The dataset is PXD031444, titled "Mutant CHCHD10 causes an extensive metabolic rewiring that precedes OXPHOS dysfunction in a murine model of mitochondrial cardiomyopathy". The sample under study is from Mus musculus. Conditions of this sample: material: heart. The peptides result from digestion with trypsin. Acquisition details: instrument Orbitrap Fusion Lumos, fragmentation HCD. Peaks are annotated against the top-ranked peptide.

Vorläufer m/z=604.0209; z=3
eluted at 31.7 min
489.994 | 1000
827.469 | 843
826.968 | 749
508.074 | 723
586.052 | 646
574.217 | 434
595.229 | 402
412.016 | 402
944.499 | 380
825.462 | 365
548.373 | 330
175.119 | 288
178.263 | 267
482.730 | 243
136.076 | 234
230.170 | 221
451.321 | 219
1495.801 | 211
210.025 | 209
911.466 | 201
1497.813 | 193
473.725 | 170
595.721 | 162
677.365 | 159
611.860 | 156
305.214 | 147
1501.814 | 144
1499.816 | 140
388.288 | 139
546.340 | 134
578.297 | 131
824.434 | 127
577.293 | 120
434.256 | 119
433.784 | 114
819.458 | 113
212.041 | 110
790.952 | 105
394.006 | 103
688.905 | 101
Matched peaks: y1 175.119 | intact tag 305.214 | b2++ 433.784 | b1 434.256 | b4++ 546.340 | b5++ 611.860 | y9++ 688.905 | y8 944.499
First choice: (tmtpro)-EK(tmtpro)PQMVTVNR (confidence 90%)
Formula: C66[13C]14H138N18[15N]4O22S; Backbone bonds with an ion: 5 of 9; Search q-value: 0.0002; Protein: Cell division cycle and apoptosis regulator protein 1 (Ccar1, Q8CH18); Organism: Mus musculus; Observed mass: 1809.041 Da